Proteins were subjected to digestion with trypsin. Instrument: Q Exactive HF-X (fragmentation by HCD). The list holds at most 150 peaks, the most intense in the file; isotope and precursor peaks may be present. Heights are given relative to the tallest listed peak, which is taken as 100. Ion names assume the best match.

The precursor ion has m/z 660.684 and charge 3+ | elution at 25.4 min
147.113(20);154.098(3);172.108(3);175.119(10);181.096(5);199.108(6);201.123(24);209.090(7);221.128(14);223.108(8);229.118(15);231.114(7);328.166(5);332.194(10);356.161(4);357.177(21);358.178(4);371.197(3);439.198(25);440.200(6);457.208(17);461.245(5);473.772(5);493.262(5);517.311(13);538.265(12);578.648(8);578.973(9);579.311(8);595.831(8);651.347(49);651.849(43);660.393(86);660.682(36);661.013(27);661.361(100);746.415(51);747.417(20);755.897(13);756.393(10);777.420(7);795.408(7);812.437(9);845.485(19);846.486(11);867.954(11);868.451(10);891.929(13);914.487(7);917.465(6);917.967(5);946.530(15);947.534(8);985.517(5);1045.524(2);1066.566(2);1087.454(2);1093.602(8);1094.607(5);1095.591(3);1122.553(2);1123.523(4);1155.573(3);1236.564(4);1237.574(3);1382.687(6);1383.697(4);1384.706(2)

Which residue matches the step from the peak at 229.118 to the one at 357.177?
It works out to 128.059, which fits glutamine (Q) (residue mass 128.059).

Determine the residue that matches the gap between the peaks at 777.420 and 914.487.
Subtraction gives 137.067, which matches the residue mass of histidine (H) (137.059).

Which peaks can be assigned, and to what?
147.113 y1 +K, 777.420 y6, 914.487 y7 +H, 985.517 y8 +A, 493.262 y8++, 1382.687 y11 +PYH, 755.897 y12++ +K, 812.437 y13++ +L, 229.118 b2 +VE, 357.177 b3 +Q, 1066.566 b9, 795.408 b13++, 917.465 b15++ +MI, 867.954 y14-NH3++, 201.123 a2, 660.682 prec+++, 358.178 b3 isotope, 661.013 prec+++ isotope, 756.393 y12++ isotope, 868.451 y14-NH3++ isotope, 917.967 b15++ isotope, 1383.697 y11 isotope, 1384.706 y11 2nd isotope

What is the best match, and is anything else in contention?
VEQLKPYHAHKEEMIK
Assignment confidence: high
Close rivals: nothing close